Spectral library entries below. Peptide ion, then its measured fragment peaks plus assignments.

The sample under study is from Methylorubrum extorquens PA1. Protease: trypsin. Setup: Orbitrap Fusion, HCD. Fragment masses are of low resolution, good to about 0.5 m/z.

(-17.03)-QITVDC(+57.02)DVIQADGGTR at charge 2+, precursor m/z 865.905
<peaks>
129.18 = 21
173.26 = 22
175.10 = 16 y1+
183.06 = 13
201.17 = 17
226.11 = 15
227.22 = 18
244.13 = 15
272.16 = 18
276.09 = 16 y2+
297.12 = 13
298.13 = 16 a3+
308.13 = 11 b3-H2O+
316.10 = 31
326.14 = 50 b3+
327.18 = 13
375.13 = 19
379.25 = 19
385.16 = 13
390.20 = 68 y4+
391.07 = 42
397.22 = 25 a4+
407.16 = 45 b4-H2O+
410.23 = 17
414.19 = 17
424.22 = 20
425.23 = 40 b4+
426.22 = 15 b4+ isotope
442.14 = 11
462.27 = 13
490.15 = 32
505.23 = 60 y5+
506.21 = 15 y5+ isotope
523.29 = 18 b5-NH3+
527.34 = 12
540.22 = 21 b5+
541.35 = 17
576.32 = 60 y6+
577.30 = 22 y6+ isotope
591.21 = 15
605.37 = 12
639.38 = 11
672.41 = 11
687.36 = 13 y7-NH3+
704.36 = 94 y7+
705.38 = 54 y7+ isotope
768.26 = 19
800.44 = 37
801.45 = 24
815.41 = 17 b7+
816.41 = 14
817.50 = 100 y8+
818.55 = 53 y8+ isotope
833.77 = 18
916.61 = 14 y9+
917.53 = 14
969.71 = 12
1018.77 = 21
1019.57 = 11
1031.54 = 14 y10+
1032.58 = 18
1049.60 = 17
1050.70 = 12
1307.70 = 14
</peaks>
Assignment confidence: firm

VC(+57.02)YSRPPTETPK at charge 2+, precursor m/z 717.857
<peaks>
129.17 = 24 y1-H2O+
175.14 = 18
199.04 = 10
226.13 = 25 y2-H2O+
232.12 = 21 a2+
243.13 = 10
244.19 = 100 y2+
255.46 = 18
260.05 = 38 b2+
261.15 = 15
295.07 = 10
333.15 = 69
345.20 = 18 y3+
373.12 = 11
390.18 = 22
413.02 = 11
457.83 = 11
470.38 = 16
474.39 = 11 y4+
505.34 = 34
512.96 = 12
526.24 = 13
529.86 = 11
542.42 = 21
546.12 = 13
546.78 = 11
561.09 = 10
572.36 = 13
573.02 = 15
587.95 = 11
595.93 = 12
597.02 = 15
600.65 = 14
602.08 = 13
604.80 = 15
618.04 = 14
621.04 = 11
636.04 = 10
645.37 = 10
653.85 = 14
656.73 = 21
659.20 = 21
662.76 = 11
666.39 = 26 b5+
668.75 = 13
684.78 = 10
696.03 = 11
696.82 = 12
699.74 = 24
700.48 = 48
701.57 = 16
709.00 = 84 parent-H2O++
709.67 = 21
751.47 = 10 y7-H2O+
769.63 = 42 y7+
788.32 = 10
1046.49 = 13
1090.56 = 61 b9+
1147.65 = 11
1163.83 = 16
1173.64 = 20 b10-H2O+
1175.68 = 28 y10+
1191.56 = 59 b10+
1192.64 = 27 b10+ isotope
</peaks>
Assignment confidence: firm

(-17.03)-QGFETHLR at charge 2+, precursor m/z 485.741
<peaks>
110.22 = 8 imm. H
115.25 = 3
120.16 = 76 imm. F
121.11 = 4
129.10 = 3
157.19 = 3 y1-H2O+
159.12 = 3
169.09 = 6 b2+
175.13 = 54 y1+
176.08 = 5
177.21 = 4
185.24 = 4
213.20 = 20
231.08 = 5
239.08 = 4
248.94 = 6
254.70 = 8
263.67 = 38 y4++
271.19 = 4 y2-NH3+
277.05 = 29
278.13 = 4
288.14 = 84 a3+ or y2+
289.14 = 8
310.26 = 7
316.12 = 24 b3+
319.23 = 39
328.30 = 4
332.19 = 3
360.50 = 3
378.18 = 6
383.83 = 13
393.02 = 5
401.86 = 17 y6++
408.24 = 7 y3-NH3+
412.78 = 4
413.81 = 3
417.22 = 4 a4+
425.27 = 89 y3+
426.38 = 12 y3+ isotope
430.14 = 4
435.31 = 4
445.21 = 8 b4+
455.11 = 4
462.26 = 3
463.58 = 8
464.60 = 7
467.68 = 10
468.85 = 3
476.84 = 71 parent-H2O++
482.34 = 3
509.14 = 4
526.31 = 100 y4+
527.30 = 13 y4+ isotope
528.21 = 6
546.21 = 8 b5+
577.44 = 3
637.39 = 19 y5-H2O+
638.38 = 4
655.38 = 43 y5+
656.26 = 12 y5+ isotope
665.38 = 9 b6-H2O+
673.41 = 6
683.47 = 14
768.51 = 4
</peaks>
Assignment confidence: firm

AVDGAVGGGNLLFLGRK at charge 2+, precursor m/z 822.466
<peaks>
129.26 = 23 y1-H2O+
173.09 = 22
185.00 = 29
199.07 = 24
201.17 = 20
213.14 = 19
272.13 = 18
315.36 = 42
342.96 = 23
357.49 = 18
360.20 = 23 y3+
369.28 = 24
375.33 = 25
386.23 = 24 a5+
387.19 = 24
414.10 = 39 b5+
419.08 = 18
467.51 = 22
473.36 = 21 y4+
488.25 = 20
507.80 = 20
512.36 = 19
544.06 = 17
588.36 = 19
616.07 = 26 y12++
620.50 = 54 y5+
632.21 = 20
633.27 = 19
644.56 = 33
647.83 = 24
675.26 = 30
680.35 = 35 y14++
696.69 = 23
699.63 = 31
709.72 = 17
712.35 = 26
734.63 = 26
737.71 = 34 y15++
750.06 = 64
750.94 = 39
755.38 = 28
759.20 = 22
762.45 = 25
769.49 = 17
786.69 = 18
804.75 = 21
805.89 = 23
814.90 = 27
819.59 = 22
835.86 = 23
836.54 = 22
854.66 = 32
871.47 = 26
872.23 = 24
928.07 = 18
943.58 = 19 y8-NH3+
1018.82 = 28
1028.73 = 23
1131.76 = 56 y11+
1132.69 = 100
1133.55 = 25
1137.80 = 41
1167.07 = 19
1188.97 = 19
</peaks>
Assignment confidence: firm